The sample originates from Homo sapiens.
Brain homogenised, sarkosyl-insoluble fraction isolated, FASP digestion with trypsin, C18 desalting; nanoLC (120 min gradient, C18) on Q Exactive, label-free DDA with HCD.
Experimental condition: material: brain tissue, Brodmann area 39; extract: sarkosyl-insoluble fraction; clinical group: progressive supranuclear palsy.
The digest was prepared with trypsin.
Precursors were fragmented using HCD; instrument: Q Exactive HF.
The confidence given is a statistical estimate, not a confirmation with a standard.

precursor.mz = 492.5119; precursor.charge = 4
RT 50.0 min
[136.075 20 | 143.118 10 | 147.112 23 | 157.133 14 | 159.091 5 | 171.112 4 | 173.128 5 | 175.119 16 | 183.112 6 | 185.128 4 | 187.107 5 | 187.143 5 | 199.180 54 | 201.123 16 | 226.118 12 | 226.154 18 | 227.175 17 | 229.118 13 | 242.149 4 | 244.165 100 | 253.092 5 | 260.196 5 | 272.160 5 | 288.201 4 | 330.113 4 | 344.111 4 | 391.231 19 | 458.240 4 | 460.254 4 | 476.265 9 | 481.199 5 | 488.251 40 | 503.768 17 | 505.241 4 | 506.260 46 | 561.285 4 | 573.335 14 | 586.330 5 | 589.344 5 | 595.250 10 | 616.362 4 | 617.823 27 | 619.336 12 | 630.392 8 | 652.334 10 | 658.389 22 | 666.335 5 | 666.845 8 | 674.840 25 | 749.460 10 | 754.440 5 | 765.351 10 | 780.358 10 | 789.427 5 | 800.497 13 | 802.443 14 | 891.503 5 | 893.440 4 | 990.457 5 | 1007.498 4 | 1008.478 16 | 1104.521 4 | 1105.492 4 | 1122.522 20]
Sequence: IIDKNGIHDLDNIS[Formyl]FPK
Reliability: fairly high, 90%
Close rivals: none close
Molecular formula: C88H139N23O28 | Backbone bonds with an ion: 10 of 16 | Protein match: Proteasome subunit beta type-2 (PSMB2, P49721) | Location: 182-198 | Organism: Homo sapiens
Peaks accounted for:
[136.075 20 = ? | 143.118 10 = int. GI-CO | 147.112 23 = y1 | 157.133 14 = ? | 159.091 5 = ? | 171.112 4 = int. GI | 173.128 5 = ? | 175.119 16 = ? | 183.112 6 = ? | 185.128 4 = ? | 187.107 5 = ? | 187.143 5 = ? | 199.180 54 = a2 | 201.123 16 = int. ID-CO | 226.118 12 = ? | 226.154 18 = y2-H2O | 227.175 17 = b2 | 229.118 13 = int. ID | 242.149 4 = ? | 244.165 100 = y2 | 253.092 5 = int. HD | 260.196 5 = ? | 272.160 5 = ? | 288.201 4 = ? | 330.113 4 = ? | 344.111 4 = ? | 391.231 19 = y3 | 458.240 4 = ? | 460.254 4 = ? | 476.265 9 = ? | 481.199 5 = int. HDLD | 488.251 40 = precursor-NH3++++ | 503.768 17 = b9++ | 505.241 4 = ? | 506.260 46 = y4 | 561.285 4 = ? | 573.335 14 = ? | 586.330 5 = ? | 589.344 5 = ? | 595.250 10 = ? | 616.362 4 = ? | 617.823 27 = b11++ | 619.336 12 = y5 | 630.392 8 = ? | 652.334 10 = ? | 658.389 22 = ? | 666.335 5 = b12-NH3++ | 666.845 8 = ? | 674.840 25 = b12++ | 749.460 10 = ? | 754.440 5 = b7 | 765.351 10 = ? | 780.358 10 = ? | 789.427 5 = ? | 800.497 13 = ? | 802.443 14 = ? | 891.503 5 = b8 | 893.440 4 = ? | 990.457 5 = ? | 1007.498 4 = ? | 1008.478 16 = ? | 1104.521 4 = ? | 1105.492 4 = ? | 1122.522 20 = ?]